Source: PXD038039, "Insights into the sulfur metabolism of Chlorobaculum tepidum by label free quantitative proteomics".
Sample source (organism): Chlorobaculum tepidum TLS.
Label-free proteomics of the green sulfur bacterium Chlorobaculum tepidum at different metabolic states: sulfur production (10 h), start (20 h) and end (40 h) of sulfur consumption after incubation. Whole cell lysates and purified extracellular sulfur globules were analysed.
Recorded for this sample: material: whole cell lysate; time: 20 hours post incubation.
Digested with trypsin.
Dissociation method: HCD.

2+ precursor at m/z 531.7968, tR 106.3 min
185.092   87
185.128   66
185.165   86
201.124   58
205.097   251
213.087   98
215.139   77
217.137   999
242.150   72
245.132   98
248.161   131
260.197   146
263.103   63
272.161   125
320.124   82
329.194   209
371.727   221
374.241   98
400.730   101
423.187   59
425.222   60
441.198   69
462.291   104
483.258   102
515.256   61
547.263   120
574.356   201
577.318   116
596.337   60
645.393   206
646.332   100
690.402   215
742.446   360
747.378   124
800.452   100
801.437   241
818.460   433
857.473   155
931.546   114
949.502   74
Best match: MIQLDTLTK
Match probability: 0.99
Elemental formula: C46H83N11O15S
Calculated mass: 1061.5791 Da
Error: -0.0 ppm
Matched intensity: 46%
Cleavages seen: 6 of 8
Source protein: PTS system, IIA component (CT0629, Q8KEQ6)
Residues: 166-174
Neutral mass: 1061.579 Da
Order taken from the database: T6-L7, T8-K9
What each peak is: 248.161 [y2] | 462.291 [y4] | 577.318 [y5] | 690.402 [y6] | 818.460 [y7] | 931.546 [y8] | 245.132 [b2] | 800.452 [y7-18] | 801.437 [y7-17] | 400.730 [y7-18^2] | 217.137 [a2] | 215.139 [internal TL] | 242.150 [internal IQ]
Looks chimeric with: GFDPASLNIK, 2+, precursor 531.28. Ions: 205.097 [b2] | 260.197 [y2] | 320.124 [b3] | 374.241 [y3] | 574.356 [y5] | 645.393 [y6] | 742.446 [y7] | 857.473 [y8]